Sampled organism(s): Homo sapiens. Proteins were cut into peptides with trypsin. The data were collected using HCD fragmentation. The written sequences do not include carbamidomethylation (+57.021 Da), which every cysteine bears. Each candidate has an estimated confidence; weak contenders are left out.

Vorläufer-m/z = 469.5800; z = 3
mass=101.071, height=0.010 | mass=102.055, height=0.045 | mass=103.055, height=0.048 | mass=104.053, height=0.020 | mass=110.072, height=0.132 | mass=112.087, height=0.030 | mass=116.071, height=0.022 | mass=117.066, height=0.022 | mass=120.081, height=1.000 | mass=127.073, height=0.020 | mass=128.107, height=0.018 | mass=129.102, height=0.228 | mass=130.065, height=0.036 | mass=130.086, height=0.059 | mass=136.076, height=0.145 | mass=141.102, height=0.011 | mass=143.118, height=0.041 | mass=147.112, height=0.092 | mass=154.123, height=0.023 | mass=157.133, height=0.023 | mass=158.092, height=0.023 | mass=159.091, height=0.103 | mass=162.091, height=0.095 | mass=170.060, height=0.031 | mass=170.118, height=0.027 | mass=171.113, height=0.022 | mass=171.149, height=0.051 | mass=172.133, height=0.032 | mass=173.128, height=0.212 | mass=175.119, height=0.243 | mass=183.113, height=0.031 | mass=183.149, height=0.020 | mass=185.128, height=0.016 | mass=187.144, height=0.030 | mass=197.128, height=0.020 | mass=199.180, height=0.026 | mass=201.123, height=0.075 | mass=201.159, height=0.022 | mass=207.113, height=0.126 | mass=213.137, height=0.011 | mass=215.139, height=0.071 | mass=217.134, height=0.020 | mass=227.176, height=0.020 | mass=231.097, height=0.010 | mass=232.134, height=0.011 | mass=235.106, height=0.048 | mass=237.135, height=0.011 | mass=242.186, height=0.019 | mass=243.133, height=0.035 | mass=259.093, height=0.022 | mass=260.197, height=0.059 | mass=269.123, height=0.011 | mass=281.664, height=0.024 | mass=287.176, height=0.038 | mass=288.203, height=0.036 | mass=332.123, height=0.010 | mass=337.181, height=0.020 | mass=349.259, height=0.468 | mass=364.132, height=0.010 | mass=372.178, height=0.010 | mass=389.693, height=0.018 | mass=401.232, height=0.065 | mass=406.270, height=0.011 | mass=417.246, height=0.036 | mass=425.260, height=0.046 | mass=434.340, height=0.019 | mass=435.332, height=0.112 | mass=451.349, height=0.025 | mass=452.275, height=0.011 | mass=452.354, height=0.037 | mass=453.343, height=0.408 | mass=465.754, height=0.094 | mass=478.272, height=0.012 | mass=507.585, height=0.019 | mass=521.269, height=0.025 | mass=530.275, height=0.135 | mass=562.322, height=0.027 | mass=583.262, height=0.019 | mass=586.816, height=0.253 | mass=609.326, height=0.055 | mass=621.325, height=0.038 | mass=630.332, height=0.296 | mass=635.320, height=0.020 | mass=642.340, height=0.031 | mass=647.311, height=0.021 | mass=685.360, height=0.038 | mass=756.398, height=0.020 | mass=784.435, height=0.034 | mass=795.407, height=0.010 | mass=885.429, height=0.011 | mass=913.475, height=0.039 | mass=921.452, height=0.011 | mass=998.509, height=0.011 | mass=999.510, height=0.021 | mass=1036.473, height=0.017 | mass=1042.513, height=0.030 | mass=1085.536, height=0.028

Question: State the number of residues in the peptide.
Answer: The peptide is 11 residues long.

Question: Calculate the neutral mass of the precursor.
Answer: 1405.718 Da, obtained as 3 × (m/z − 1.00728).

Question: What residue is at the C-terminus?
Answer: R, that is, arginine.

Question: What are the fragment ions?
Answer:
- y1 +R, 175.12
- y3 +LE, 417.25
- y4++ +R, 287.18
- y6++ +VE, 401.23
- y7++ +E, 465.75
- y8++ +E, 530.28
- y9++ +L, 586.82
- y10++ +S, 630.33
- b2 +FS, 235.11
- y1-NH3, 158.09
- y5-NH3, 685.36
- y6-NH3, 784.44
- y7-NH3, 913.48
- y8-NH3, 1042.51
- y8-H2O++, 521.27
- y10-H2O++, 621.33
- a2, 207.11
- internal-SL-CO, 173.13
- internal-SL-H2O, 183.11
- internal-SL, 201.12
- internal-LE-CO, 215.14
- internal-EE-CO, 231.10
- internal-LE, 243.13
- internal-EE, 259.09
- internal-LEE, 372.18
- immonium E, 102.06
- immonium R-NH3, 112.09
- immonium F, 120.08

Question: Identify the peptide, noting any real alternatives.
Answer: FSLEEVERLER
P(correct): 0.99

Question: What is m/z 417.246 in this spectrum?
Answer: That peak, m/z 417.246, is y3: the last 3 residues (LER), charge 1+.